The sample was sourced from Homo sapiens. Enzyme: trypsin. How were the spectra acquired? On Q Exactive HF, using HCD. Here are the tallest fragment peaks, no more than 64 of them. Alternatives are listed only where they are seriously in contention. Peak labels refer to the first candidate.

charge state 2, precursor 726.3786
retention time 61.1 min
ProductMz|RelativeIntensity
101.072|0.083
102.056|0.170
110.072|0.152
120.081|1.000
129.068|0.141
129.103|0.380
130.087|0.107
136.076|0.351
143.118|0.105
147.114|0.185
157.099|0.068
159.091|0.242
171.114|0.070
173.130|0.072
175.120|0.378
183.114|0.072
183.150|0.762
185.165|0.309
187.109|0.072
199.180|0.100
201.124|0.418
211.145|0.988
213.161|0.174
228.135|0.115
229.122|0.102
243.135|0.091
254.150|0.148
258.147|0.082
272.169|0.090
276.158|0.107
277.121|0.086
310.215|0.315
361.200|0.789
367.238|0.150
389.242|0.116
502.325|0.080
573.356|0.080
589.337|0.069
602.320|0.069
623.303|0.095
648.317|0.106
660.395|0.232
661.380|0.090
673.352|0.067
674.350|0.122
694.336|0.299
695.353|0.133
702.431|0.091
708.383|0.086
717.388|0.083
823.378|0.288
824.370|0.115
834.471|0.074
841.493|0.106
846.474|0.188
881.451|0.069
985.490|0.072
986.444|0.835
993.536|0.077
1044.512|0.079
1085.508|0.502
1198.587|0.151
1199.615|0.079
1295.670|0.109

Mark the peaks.
175.120 y1, 361.200 y2, 623.303 y4, 694.336 y5, 823.378 y6, 986.444 y7, 1085.508 y8, 1198.587 y9, 648.317 y10^2, 157.099 b2, 254.150 b3, 367.238 b4, 129.103 a2, 183.150 internal-PL-CO, 185.165 internal-LV-CO, 211.145 internal-PL, 213.161 internal-LV, 310.215 internal-VPL, 602.320 internal-PLVYE, 102.056 immonium E, 120.081 immonium F, 136.076 immonium Y, 159.091 immonium W

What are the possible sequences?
{"GVPLVYEAFN(deam)WR": "very high"}